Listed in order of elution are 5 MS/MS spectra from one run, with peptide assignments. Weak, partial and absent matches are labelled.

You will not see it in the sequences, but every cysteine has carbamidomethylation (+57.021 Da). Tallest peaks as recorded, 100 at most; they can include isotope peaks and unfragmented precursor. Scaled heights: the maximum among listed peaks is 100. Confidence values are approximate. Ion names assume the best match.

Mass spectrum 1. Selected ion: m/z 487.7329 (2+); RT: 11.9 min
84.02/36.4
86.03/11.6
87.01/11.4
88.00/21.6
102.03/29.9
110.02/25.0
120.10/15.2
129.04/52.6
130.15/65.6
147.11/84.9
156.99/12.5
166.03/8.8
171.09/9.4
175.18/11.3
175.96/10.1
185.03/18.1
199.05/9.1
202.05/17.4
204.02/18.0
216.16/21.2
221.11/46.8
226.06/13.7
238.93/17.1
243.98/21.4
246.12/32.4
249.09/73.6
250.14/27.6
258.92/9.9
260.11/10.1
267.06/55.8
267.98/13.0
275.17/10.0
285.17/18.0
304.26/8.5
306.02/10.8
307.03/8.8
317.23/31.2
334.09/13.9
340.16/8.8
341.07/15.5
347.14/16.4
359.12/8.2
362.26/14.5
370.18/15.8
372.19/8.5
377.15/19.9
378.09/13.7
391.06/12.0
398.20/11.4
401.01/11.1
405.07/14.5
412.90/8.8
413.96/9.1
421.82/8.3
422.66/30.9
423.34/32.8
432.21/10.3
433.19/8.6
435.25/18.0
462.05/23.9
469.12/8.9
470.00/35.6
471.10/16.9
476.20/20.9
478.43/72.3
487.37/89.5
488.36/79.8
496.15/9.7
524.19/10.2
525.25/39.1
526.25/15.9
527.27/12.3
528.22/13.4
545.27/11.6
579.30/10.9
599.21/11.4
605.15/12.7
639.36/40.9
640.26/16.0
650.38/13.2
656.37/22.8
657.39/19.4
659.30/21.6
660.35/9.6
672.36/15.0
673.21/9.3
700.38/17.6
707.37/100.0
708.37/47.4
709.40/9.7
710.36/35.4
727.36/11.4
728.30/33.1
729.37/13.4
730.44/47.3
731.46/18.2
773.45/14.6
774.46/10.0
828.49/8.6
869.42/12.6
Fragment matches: imm(F) 120.10, y1-H2O+ 129.04, y1+ 147.11, b2-NH3+ 185.03, b2+ 202.05, y2+ 204.02, y3+ or a3+ 275.17, b3-H2O+ 285.17, y4+ 362.26, b4-H2O+ 432.21, prec-H2O++ 478.43, y5+ 525.25, y5+ iso1 526.25, y6+ 672.36, b6+ 700.38, y7+ 773.45, b8+ 828.49
Peptide: SNTFYSAGK
Confidence in the match: firm, 98%
Other candidates: -
Monoisotopic mass: 973.4505 Da; Mass error: +0.8 ppm; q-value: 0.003; Species: Homo sapiens

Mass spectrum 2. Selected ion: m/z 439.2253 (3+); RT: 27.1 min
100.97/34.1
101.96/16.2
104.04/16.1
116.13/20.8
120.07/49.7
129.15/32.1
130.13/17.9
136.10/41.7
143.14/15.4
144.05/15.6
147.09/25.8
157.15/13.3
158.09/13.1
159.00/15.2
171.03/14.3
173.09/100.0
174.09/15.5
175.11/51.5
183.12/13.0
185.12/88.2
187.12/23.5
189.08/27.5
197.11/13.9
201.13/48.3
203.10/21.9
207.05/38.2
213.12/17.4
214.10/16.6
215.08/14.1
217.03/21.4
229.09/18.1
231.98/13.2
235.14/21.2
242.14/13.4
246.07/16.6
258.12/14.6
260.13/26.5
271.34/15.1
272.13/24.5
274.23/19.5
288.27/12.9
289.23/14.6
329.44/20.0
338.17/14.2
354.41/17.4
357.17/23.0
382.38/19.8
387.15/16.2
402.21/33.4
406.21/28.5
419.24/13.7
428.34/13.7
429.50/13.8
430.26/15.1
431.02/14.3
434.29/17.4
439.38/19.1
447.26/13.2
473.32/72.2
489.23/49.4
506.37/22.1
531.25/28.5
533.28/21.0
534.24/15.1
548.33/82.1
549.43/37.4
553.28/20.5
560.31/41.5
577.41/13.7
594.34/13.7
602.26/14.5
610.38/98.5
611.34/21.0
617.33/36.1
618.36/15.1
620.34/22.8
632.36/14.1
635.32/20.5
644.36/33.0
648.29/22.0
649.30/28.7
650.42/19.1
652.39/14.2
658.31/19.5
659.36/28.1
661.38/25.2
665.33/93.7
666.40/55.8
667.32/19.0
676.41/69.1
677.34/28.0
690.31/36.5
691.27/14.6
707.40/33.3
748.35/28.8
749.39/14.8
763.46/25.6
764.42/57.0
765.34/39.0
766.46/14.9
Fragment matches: nothing assigned
Peptide: unassigned

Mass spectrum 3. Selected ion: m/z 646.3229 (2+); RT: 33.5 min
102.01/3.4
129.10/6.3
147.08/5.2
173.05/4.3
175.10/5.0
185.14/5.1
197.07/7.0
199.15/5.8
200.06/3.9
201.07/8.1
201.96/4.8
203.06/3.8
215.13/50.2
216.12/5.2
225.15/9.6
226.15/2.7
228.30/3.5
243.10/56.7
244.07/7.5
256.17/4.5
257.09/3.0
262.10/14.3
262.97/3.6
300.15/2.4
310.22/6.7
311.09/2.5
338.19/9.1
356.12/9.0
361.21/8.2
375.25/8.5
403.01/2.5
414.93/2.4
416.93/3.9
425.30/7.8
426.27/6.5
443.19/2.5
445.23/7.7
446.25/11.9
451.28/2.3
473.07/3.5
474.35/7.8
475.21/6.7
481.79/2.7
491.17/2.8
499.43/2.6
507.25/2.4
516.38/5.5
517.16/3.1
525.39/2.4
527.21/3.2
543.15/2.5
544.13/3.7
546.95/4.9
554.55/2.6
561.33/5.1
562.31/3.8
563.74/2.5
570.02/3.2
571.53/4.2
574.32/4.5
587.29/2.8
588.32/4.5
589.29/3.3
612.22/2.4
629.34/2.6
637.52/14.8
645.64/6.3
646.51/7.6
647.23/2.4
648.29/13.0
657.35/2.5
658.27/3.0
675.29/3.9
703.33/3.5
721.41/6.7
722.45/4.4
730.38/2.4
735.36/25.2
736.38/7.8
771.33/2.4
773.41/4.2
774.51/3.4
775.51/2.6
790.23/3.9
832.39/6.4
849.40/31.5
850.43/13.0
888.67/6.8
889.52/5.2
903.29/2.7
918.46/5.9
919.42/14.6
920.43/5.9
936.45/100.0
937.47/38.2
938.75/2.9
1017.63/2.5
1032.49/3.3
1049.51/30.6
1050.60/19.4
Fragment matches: nothing assigned
Peptide: no reliable match

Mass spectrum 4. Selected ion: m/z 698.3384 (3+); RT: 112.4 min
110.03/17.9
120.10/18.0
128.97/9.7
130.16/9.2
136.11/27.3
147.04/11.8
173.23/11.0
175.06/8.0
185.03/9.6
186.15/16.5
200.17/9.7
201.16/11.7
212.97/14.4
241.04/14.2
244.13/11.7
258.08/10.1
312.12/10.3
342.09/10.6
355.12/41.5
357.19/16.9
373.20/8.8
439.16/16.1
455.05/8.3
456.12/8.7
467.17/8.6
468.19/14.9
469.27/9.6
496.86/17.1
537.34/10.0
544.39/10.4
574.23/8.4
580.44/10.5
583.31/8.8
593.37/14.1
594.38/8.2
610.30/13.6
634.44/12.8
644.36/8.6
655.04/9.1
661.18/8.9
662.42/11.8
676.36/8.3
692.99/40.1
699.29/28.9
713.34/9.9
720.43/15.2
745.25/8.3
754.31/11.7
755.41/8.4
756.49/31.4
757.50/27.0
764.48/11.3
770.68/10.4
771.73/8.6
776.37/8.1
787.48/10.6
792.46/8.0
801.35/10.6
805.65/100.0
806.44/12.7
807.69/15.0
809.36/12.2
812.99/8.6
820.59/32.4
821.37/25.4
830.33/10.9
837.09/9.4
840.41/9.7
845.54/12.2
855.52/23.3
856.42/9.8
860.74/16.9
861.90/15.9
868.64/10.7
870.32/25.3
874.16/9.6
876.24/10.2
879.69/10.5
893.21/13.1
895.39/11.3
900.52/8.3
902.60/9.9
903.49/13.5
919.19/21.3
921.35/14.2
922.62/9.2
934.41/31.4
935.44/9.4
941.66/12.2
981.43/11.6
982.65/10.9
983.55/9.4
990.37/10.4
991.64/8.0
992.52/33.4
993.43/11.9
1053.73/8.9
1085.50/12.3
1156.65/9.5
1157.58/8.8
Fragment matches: y1+ 175.06, b2+ 186.15, y3-H2O+ 355.12, y3+ 373.20, y11++ 580.44, y6+ 676.36, b10+ 934.41, b10+ iso1 935.44
Peptide: QGTGSLSESSIPSVSDTSTPR
Confidence in the match: speculative, 30%
Other candidates: anything else - fair, 70%

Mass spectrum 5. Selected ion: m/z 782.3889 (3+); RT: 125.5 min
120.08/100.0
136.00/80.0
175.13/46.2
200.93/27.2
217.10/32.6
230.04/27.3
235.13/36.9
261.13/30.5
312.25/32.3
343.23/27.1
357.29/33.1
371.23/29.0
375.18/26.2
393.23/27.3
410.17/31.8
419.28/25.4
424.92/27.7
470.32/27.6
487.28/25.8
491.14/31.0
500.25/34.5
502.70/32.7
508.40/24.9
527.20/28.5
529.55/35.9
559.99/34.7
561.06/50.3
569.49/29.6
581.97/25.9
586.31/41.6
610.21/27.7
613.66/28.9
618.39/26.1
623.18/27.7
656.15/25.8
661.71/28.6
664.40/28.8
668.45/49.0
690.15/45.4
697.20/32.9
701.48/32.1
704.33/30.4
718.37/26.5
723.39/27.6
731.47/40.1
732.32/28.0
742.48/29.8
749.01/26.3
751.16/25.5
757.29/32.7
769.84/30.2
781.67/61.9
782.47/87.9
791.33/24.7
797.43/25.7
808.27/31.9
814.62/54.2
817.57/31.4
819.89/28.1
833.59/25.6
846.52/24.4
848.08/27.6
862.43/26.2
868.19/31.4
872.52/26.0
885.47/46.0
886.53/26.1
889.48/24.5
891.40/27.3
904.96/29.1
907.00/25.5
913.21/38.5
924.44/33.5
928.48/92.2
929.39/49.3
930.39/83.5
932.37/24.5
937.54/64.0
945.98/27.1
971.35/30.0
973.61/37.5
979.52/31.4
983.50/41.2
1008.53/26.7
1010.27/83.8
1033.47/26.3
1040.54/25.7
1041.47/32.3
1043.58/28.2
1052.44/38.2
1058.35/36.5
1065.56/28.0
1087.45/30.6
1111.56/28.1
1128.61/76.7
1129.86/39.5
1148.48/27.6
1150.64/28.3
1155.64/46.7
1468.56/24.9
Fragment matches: imm(F) 120.08, b4-H2O+ 470.32, y4+ 508.40, y5+ 668.45, y12++ 742.48, b7+ 862.43, y14++ 872.52, y7+ 928.48, y7+ iso1 929.39, y8+ 1041.47, b17++ 1043.58, y17++ 1058.35, y9+ 1128.61
Peptide: DDEQNFIQNLSLFLCTFLK
Confidence in the match: firm, 99%
Other candidates: -
Monoisotopic mass: 2344.1409 Da; Mass error: +1.7 ppm; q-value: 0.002; Species: Homo sapiens

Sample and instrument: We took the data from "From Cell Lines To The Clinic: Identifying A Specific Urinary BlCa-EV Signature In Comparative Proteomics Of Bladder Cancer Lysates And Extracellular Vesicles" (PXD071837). The specimen is from Homo sapiens. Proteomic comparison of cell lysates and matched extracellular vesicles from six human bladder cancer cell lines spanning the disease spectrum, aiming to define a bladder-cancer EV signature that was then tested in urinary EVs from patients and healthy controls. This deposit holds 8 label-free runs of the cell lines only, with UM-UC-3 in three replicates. Protease for the digest: trypsin. Tandem mass spectra were obtained on Orbitrap Eclipse by means of HCD fragmentation. Expect fragment mass errors of up to 0.5 m/z.